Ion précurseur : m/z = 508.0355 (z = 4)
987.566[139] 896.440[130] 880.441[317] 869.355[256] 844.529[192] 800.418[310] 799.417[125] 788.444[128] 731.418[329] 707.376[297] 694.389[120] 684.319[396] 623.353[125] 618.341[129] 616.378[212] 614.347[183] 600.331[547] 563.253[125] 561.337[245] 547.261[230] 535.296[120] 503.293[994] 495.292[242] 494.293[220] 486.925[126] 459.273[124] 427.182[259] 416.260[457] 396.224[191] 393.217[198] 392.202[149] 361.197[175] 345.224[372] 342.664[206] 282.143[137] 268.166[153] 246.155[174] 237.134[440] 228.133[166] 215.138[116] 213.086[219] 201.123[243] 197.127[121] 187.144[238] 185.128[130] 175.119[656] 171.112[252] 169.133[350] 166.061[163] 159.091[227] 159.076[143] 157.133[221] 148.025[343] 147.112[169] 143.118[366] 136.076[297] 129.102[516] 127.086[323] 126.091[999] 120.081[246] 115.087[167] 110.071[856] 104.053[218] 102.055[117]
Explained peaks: 110.071 is immonium H, 126.091 is immonium K(ac)-NH3, 143.118 is immonium K(ac), 175.119 is y_1, 237.134 is b_2, 246.155 is y_2, 268.166 is internal PVA, 345.224 is y_3, 416.260 is y_4, 427.182 is internal PDVD, 494.293 is b_9 2+, 503.293 is y_5, 535.296 is b_4, 600.331 is b_11 2+, 616.378 is y_6, 707.376 is b_13 2+, 987.566 is b_9
Potential peptides:
1. VHQK(ac)GKPVAPDVDLSAVAR (confidence 80%)
2. VHQKGK(ac)PVAPDVDLSAVAR (confidence 20%)
The fragments leave the site open.
Source protein: ATP-dependent zinc metalloprotease FtsH (ftsH, Q9X8I4); Position in protein: 341-359; Species: Streptomyces coelicolor

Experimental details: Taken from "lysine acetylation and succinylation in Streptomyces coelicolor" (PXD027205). The sample is from Streptomyces coelicolor. Sample conditions: strain: M145; material: mycelium cells; medium: TSB with 50 mM glucose; time: log phase, 2 days. Enzyme: trypsin. Precursors were fragmented using HCD; instrument: Q Exactive HF-X.